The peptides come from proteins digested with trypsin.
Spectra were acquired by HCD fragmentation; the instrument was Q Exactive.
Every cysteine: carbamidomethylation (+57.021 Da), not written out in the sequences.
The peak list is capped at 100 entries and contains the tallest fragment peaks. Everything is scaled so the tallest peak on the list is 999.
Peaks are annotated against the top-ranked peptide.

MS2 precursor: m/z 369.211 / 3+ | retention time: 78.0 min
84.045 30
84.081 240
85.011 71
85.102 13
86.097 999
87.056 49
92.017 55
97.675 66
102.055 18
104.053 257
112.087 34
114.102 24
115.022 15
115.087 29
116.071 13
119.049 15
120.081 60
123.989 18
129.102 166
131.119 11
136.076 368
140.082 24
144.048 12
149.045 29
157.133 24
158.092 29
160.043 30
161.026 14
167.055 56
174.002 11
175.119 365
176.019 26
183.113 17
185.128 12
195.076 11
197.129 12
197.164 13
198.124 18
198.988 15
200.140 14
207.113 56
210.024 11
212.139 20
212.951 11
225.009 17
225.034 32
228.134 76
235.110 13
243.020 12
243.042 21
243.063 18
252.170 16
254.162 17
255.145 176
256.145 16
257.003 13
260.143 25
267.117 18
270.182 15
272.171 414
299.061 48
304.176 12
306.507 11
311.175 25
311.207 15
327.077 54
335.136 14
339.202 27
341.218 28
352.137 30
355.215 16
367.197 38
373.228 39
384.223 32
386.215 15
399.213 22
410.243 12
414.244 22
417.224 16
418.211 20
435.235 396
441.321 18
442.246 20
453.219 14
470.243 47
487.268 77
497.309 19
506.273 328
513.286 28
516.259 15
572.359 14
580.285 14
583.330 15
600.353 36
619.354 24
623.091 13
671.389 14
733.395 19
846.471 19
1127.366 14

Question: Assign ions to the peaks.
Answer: y1 175.12, y2 272.17, y3 435.24, y4 506.27, y5 619.35, y6 733.40, y6^2 367.20, y7 846.47, b2 260.14, b3 373.23, b4 487.27, b5 600.35, b6 671.39, y1-17 158.09, y2-18 254.16, y2-17 255.15, y3-18 417.22, y3-17 418.21, b3-18 355.22, b4-17 470.24, b5-17 583.33, a5 572.36, IA-28 internal 157.13, IA internal 185.13, LN-28 internal 200.14, LN internal 228.13, LNI internal 341.22, immonium K-17 84.08, immonium L/I 86.10, immonium N 87.06, immonium M 104.05, immonium R-17 112.09, immonium Y 136.08

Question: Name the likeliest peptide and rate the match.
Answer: MKLNIAYPR
Assignment confidence: 0.98

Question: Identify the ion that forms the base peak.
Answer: m/z 86.097 represents immonium L/I, namely the immonium ion of leucine or isoleucine.

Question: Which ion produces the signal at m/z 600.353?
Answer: m/z 600.353 represents b5, namely the first 5 residues (MKLNI), charge 1+.